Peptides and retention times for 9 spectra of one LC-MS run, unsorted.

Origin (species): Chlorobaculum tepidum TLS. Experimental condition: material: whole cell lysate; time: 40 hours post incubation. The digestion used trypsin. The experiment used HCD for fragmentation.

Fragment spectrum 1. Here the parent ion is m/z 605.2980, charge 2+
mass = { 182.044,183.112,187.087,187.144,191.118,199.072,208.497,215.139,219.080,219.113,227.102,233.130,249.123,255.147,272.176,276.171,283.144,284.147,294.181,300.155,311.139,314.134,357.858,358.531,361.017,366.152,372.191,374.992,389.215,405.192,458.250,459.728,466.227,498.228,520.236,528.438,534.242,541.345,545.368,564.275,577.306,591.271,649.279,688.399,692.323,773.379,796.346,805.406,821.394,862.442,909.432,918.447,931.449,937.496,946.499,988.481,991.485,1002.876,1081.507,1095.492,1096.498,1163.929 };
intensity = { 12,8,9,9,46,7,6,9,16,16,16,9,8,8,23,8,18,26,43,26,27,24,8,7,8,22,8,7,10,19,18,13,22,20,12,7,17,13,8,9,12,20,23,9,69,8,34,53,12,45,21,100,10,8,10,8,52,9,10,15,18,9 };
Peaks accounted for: y(6) (692.32); y(7) (805.41); y(8) (991.49); a(2) (191.12); y(5) (591.27); b(3) (405.19); b(2) (219.11); y(3) (389.22); y(3)-NH3 (372.19)
Sequences that fit:
  AFWITSDNQK: 99%
Probably co-isolated: LGELFEETDR (2+, m/z 604.79): b(3) (300.16); y(4) (520.24); y(5) (649.28); y(6) (796.35); y(7) (909.43); y(9) (1095.49)
Recorded at 99.4 min

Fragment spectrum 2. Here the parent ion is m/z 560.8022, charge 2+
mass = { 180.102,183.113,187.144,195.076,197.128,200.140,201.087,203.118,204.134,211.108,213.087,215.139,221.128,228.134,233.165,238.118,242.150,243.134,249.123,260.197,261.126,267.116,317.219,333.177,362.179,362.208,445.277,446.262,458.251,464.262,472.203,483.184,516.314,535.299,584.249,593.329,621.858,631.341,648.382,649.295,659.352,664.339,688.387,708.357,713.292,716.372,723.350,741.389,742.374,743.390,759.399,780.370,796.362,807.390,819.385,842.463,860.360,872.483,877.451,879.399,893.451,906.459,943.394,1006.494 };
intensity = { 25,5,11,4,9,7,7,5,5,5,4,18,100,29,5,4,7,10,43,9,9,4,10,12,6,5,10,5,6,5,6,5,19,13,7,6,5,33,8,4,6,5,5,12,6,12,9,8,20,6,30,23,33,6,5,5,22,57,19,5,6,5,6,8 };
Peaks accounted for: a(2) (221.13); y(9) (872.48); b(2) (249.12); y(7) (631.34); y(8) (759.40); y(8)-NH3 (742.37); y(6) (516.31); y(5) (445.28); y(3) (317.22); y(2) (260.20); y(8)-H2O (741.39); internal LQ (242.15); b(3) (362.21)
Sequences that fit:
  TFLQDAGAGLK: 99%
Probably co-isolated: IENDLAAFAR (2+, m/z 560.29): b(2) (243.13); y(4) (464.26); b(4) (472.20); y(5) (535.30); y(6) (648.38); y(8) (877.45); y(9) (1006.49)
Recorded at 99.9 min

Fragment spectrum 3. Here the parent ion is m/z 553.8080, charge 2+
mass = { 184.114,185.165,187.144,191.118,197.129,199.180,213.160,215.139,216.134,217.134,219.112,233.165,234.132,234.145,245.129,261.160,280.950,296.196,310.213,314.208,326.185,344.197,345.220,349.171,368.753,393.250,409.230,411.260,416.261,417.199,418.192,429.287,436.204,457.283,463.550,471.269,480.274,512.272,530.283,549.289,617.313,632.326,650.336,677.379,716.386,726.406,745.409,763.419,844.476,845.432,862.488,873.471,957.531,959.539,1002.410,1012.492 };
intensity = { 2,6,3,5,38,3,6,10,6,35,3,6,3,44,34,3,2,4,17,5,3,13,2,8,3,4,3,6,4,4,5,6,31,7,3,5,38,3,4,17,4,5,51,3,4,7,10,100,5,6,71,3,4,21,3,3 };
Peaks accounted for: y(7) (763.42); y(8) (862.49); y(6) (650.34); y(2) (234.15); internal PV (197.13); y(9)²⁺ (480.27); a(2) (217.13); b(2) (245.13); y(4) (436.20); y(9) (959.54); y(5) (549.29); internal PVL (310.21); b(3) (344.20); y(7)-H2O (745.41); internal LT (215.14); y(3) (349.17); b(4) (457.28); internal VL-CO (185.17); a(4) (429.29); internal PVLT (411.26); internal VL (213.16); y(2)-H2O (216.13); y(6)-H2O (632.33); y(4)-H2O (418.19); y(8)-H2O (844.48); y(9)-H2O²⁺ (471.27); internal VLT (314.21); internal TISD (417.20); internal VLT-H2O (296.20); b(8) (873.47); internal LT-CO (187.14); b(3)-H2O (326.19)
Sequences that fit:
  FPVLTISDSK: 99%
Recorded at 114.2 min

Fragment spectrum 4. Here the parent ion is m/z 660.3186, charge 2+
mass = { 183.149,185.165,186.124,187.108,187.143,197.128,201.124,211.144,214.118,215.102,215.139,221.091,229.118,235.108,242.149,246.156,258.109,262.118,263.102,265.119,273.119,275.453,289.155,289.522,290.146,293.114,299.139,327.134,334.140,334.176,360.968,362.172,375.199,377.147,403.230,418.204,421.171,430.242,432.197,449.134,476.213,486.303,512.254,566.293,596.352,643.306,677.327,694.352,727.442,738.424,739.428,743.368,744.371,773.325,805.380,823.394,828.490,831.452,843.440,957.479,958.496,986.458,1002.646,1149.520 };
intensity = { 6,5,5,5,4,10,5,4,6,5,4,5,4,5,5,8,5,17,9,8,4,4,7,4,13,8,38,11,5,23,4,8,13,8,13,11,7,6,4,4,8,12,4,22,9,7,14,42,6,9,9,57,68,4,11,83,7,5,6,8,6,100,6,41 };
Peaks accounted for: y(7) (986.46); y(6) (823.39); y(5) (694.35); y(8) (1149.52); internal YY-CO (299.14); b(3) (334.18); y(4) (566.29); y(5)-NH3 (677.33); y(3) (403.23); y(2) (290.15); internal YY (327.13); y(6)-H2O (805.38); internal YE (293.11); internal YE-CO (265.12); internal YEQ (421.17); internal LD-CO (201.12); internal EQ (258.11); y(2)-NH3 (273.12); internal LD (229.12)
Sequences that fit:
  GLYYEQYLDR: 99%
Probably co-isolated: VDFNVPLDQDR (2+, m/z 659.33): b(2) (215.10); b(3) (362.17); y(3) (418.20); b(4) (476.21); y(6) (743.37)
Recorded at 108.2 min

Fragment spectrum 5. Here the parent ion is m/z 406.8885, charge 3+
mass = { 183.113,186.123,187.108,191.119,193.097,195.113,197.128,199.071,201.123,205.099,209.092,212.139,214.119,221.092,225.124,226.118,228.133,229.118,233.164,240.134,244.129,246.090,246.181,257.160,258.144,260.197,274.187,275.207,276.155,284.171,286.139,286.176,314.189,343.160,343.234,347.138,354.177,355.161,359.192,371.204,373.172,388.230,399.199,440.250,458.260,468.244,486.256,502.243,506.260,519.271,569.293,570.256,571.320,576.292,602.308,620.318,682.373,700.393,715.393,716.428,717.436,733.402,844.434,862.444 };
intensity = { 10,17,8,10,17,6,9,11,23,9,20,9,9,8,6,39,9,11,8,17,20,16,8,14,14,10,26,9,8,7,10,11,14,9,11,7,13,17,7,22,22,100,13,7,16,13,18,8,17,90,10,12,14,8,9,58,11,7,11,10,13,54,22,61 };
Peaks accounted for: y(3) (388.23); y(4) (519.27); y(7) (862.44); y(5) (620.32); y(6) (733.40); y(2) (274.19); a(2) (201.12); y(3)-NH3 (371.20); y(7)-H2O (844.43); internal DKE (373.17); internal DK (244.13); b(4) (486.26); internal KE-H2O (240.13); internal DKE-H2O (355.16); internal NV-CO (186.12); internal MN (246.09); a(4) (458.26); internal KE (258.14); y(2)-NH3 (257.16); b(4)-H2O (468.24); b(2) (229.12); y(6)-H2O (715.39); b(6)-H2O (682.37); y(5)-H2O (602.31); internal NV (214.12); y(4)-NH3 (502.24); internal TMN (347.14); b(6) (700.39)
Sequences that fit:
  LDKELTMNVR: 99%
Recorded at 73.9 min

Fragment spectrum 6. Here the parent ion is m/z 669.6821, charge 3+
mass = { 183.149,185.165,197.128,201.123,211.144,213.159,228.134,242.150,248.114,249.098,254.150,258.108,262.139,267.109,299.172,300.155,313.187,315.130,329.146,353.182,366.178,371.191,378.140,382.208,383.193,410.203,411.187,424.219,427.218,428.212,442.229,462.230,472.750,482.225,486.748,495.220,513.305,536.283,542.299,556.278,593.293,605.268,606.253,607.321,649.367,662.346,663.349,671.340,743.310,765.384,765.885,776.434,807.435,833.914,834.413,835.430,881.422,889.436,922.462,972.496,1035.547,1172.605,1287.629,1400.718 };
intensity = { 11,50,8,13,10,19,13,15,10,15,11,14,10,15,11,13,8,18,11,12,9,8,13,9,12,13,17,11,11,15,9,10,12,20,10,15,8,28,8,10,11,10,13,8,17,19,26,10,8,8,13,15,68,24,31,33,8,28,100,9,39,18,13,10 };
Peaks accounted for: y(8) (922.46); y(7) (807.44); a(2) (185.17); y(9) (1035.55); b(7) (835.43); y(14)²⁺ M+1 (834.41); y(4) (536.28); y(15)-NH3²⁺ (889.44); y(14)²⁺ (833.91); b(2) (213.16); y(10) (1172.61); y(5) (649.37); internal LQ (242.15); internal HE (267.11); internal HE-H2O (249.10); internal HEID (495.22); y(11) (1287.63); y(13)²⁺ M+1 (765.89); y(14)³⁺ (556.28); b(8)²⁺ (486.75); y(12) (1400.72); internal IDH (366.18); b(8) (972.50); y(13)²⁺ (765.38); b(5) (607.32)
Sequences that fit:
  VLQHEIDHLDGTLFVDR: 99%
Recorded at 133.6 min

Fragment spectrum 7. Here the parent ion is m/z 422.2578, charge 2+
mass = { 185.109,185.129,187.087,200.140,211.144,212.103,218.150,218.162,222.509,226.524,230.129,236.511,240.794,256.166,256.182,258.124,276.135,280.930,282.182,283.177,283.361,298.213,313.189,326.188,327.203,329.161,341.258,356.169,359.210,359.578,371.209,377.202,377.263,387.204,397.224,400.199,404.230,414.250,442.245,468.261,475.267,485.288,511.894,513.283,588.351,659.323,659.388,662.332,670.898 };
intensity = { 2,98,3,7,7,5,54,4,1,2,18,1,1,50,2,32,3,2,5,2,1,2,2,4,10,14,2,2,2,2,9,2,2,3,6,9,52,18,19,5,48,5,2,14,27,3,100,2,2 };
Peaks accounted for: y(6) (659.39); b(2) (185.13); y(2) (218.15); y(3) (404.23); b(3) (256.17); y(4) (475.27); internal AW (258.12); y(5) (588.35); internal ALAW (442.25); internal AW-CO (230.13); internal AWA (329.16); internal LAW (371.21); y(2)-H2O (200.14); y(3)-NH3 (387.20); internal IAL (298.21)
Sequences that fit:
  AIALAWAK: 99%
Recorded at 106.3 min

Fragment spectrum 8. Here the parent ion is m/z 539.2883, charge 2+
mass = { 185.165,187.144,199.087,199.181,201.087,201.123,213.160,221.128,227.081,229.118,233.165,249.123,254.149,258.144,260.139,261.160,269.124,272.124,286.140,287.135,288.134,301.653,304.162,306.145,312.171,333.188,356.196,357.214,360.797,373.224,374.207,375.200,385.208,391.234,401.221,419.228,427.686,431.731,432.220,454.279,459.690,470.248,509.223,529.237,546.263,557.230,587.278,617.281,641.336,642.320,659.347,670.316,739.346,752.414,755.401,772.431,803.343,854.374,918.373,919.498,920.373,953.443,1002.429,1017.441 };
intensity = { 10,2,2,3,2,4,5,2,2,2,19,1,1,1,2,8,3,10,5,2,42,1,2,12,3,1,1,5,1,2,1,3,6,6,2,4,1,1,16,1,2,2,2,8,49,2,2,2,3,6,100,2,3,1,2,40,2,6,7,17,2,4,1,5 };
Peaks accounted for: y(6) (659.35); y(5) (546.26); b(3)-H2O (288.13); y(7) (772.43); internal FI-CO (233.17); y(8) (919.50); y(4) (432.22); b(3) (306.15); internal FI (261.16); y(5)-NH3 (529.24); y(6)-NH3 (642.32); a(4) (391.23); b(4) (419.23); y(3) (375.20); y(6)-H2O (641.34); y(2)-NH3 (287.14); y(7)-NH3 (755.40); internal AE (201.09); internal TF-CO (221.13); b(4)-H2O (401.22); y(2) (304.16); internal INGA (356.20); internal TF (249.12)
Sequences that fit:
  GTFIINGAER: 99%
Recorded at 84.1 min

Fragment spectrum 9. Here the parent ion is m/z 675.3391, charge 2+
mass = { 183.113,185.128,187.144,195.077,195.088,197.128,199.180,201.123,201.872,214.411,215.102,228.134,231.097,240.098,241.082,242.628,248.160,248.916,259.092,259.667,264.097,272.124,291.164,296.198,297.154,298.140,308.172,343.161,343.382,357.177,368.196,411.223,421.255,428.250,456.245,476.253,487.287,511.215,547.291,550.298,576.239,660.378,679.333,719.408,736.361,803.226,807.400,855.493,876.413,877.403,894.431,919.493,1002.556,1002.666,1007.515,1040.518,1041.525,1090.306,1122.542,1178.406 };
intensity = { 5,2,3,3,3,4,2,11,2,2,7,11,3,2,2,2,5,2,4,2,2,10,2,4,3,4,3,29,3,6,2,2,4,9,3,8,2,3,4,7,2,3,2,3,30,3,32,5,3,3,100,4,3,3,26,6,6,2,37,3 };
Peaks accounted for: y(8) (894.43); y(10) (1122.54); y(7) (807.40); y(6) (736.36); b(4) (343.16); y(9) (1007.52); internal IS (201.12); b(3) (228.13); internal GVD (272.12); a(5) (428.25); y(4) (550.30); internal VD (215.10); internal IS-H2O (183.11); internal EE (259.09); y(3) (421.26); internal EE-CO (231.10); y(8)-H2O (876.41); y(8)-NH3 (877.40); b(5) (456.25); internal EE-H2O (241.08)
Sequences that fit:
  AGVDISAGEEFVR: 99%
Recorded at 105.8 min